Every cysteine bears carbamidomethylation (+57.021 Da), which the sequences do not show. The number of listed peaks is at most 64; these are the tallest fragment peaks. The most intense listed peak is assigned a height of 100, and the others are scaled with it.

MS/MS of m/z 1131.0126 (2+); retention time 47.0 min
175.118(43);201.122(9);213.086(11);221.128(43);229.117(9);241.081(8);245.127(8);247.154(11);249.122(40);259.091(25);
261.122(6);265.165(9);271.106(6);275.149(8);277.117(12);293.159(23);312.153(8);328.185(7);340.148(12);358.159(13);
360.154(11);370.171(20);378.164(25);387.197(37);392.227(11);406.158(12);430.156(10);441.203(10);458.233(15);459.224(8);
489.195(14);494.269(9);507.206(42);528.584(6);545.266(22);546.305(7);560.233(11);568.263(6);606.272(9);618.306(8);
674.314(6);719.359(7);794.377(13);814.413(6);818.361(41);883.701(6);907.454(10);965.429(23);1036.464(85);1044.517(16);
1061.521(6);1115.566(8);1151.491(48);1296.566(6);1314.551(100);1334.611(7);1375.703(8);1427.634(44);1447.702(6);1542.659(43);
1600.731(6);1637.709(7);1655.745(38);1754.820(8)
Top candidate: TFEEVLDIYDAFGSESAPDR, probability 99%
PTMs: none; Molecular formula: C100H145N23O37; Theoretical neutral mass: 2260.0172 Da; Explained intensity: 78%; Bonds covered: 16 of 19; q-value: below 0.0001; Protein match: Uncharacterized protein (Fjoh_1028, A5FL55); Organism: Flavobacterium johnsoniae; Order not shown by the fragments: T1-F2, G13-S14, P18-D19
Ion assignments: y1 (175.118) | y3 (387.197) | y4 (458.233) | y5 (545.266) | y6 (674.314) | y8 (818.361) | y9 (965.429) | y10 (1036.464) | y11 (1151.491) | y12 (1314.551) | y13 (1427.634) | y14 (1542.659) | y15 (1655.745) | y16 (1754.820) | b2 (249.122) | b3 (378.164) | b4 (507.206) | b5 (606.272) | b6 (719.359) | y3-NH3 (370.171) | y4-NH3 (441.203) | b3-H2O (360.154) | b4-H2O (489.195) | a2 (221.128) | internal EV-CO (201.122) | internal PD (213.086) | internal EV (229.117) | internal EE-H2O (241.081) | internal EE (259.091) | internal FE (277.117) | internal VLD (328.185) | internal EEV-H2O (340.148) | internal EEV (358.159) | internal FEE (406.158)

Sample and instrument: organism=Flavobacterium johnsoniae UW101. Experimental condition: strain: UW101; material: soluble fraction; extract: SDS-PAGE gel bands, trypsin digest. The protease used was trypsin. Run on Orbitrap Fusion Lumos.